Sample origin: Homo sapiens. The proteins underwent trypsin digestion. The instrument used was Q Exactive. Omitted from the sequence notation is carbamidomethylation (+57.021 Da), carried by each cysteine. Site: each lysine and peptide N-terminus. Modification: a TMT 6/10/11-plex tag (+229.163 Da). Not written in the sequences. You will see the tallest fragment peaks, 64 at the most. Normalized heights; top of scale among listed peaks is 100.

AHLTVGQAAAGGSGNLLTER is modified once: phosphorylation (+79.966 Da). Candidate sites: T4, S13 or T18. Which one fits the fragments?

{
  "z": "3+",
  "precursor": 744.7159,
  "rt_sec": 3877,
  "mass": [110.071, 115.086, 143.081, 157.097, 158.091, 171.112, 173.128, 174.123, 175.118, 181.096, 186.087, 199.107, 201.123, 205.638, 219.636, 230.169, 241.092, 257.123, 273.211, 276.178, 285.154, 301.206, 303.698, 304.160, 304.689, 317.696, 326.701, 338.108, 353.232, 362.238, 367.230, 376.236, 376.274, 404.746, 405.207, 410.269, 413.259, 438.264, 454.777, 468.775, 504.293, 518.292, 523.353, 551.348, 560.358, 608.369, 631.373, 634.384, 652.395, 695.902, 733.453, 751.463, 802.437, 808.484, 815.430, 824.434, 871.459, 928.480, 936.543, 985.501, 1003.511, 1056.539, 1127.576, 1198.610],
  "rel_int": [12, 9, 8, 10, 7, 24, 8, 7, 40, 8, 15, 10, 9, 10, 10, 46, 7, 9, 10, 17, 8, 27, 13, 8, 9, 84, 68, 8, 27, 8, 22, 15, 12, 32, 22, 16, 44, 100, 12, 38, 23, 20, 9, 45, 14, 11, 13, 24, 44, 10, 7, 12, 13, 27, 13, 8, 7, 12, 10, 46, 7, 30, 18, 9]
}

Supporting ion data: y3 at 405.207, y4 at 518.292 and y5 at 631.373. Fit: S13, not T18. It is S13, and not T4, that fits b4++ at 326.701, b7++ at 468.775 and b4 at 652.395. The modified site is S13, giving AHLTVGQAAAGGS[Phospho]GNLLTER.

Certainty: secure
Explained peaks:
| m/z | ion |
|---|---|
| 110.071 | imm H |
| 115.086 | int AA-CO |
| 143.081 | int AA |
| 157.097 | int VG |
| 158.091 | y1-NH3 |
| 173.128 | int TV-CO |
| 175.118 | y1 |
| 186.087 | int GQ |
| 201.123 | int TV |
| 219.636 | b2++ |
| 230.169 | cleaved tag |
| 257.123 | int GQA |
| 273.211 | a1 |
| 276.178 | b3++ |
| 285.154 | int VGQ |
| 301.206 | b1 |
| 304.160 | y2 |
| 317.696 | b4-H2O++ |
| 326.701 | b4++ |
| 367.230 | b5-H2O++ |
| 376.236 | b5++ |
| 404.746 | b6++ |
| 405.207 | y3 |
| 410.269 | a2 |
| 438.264 | b2 |
| 468.775 | b7++ |
| 504.293 | b8++ |
| 518.292 | y4 |
| 523.353 | a3 |
| 551.348 | b3 |
| 631.373 | y5 |
| 634.384 | b4-H2O |
| 652.395 | b4 |
| 733.453 | b5-H2O |
| 751.463 | b5 |
| 802.437 | y7 |
| 808.484 | b6 |
| 871.459 | y8-H3PO4 |
| 928.480 | y9-H3PO4 |
| 936.543 | b7 |
| 985.501 | y10-H3PO4 |
| 1056.539 | y11-H3PO4 |
| 1127.576 | y12-H3PO4 |
| 1198.610 | y13-H3PO4 |